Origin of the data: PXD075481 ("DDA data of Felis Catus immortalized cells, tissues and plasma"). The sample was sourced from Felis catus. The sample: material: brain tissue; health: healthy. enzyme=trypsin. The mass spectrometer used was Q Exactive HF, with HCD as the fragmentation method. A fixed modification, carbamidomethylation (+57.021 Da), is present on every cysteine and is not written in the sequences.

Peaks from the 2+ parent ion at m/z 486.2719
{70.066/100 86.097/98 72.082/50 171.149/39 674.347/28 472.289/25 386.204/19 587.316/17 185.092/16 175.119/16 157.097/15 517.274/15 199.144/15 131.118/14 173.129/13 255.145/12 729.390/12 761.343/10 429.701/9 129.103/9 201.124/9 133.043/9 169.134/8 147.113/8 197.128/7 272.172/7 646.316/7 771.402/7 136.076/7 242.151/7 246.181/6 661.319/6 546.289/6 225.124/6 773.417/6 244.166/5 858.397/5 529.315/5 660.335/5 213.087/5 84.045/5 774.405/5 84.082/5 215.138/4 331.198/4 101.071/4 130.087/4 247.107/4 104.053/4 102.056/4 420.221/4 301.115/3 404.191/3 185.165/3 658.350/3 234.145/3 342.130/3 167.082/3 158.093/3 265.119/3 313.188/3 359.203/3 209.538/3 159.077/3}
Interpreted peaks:
m/z 175.12: y1
m/z 272.17: y2
m/z 359.20: y3
m/z 472.29: y4
m/z 529.32: y5
m/z 658.35: y6
m/z 729.39: y7
m/z 242.15: b2
m/z 313.19: b3
m/z 158.09: y1-NH3
m/z 255.15: y2-NH3
m/z 420.22: y8-H2O++
m/z 225.12: b2-NH3
m/z 157.10: internal SP-CO
m/z 167.08: internal SP-H2O
m/z 173.13: internal LS-CO
m/z 185.09: internal SP
m/z 201.12: internal LS
m/z 70.07: immonium P
m/z 84.05: immonium E-H2O
m/z 86.10: immonium L/I
m/z 101.07: immonium Q
m/z 102.06: immonium E
Peptide: LQAEGLSPR with an M+1 precursor
P(correct): 80%
Close rivals: VVINGQDVK (15%)
Precursor neutral mass: 970.529 Da (M+1 peak)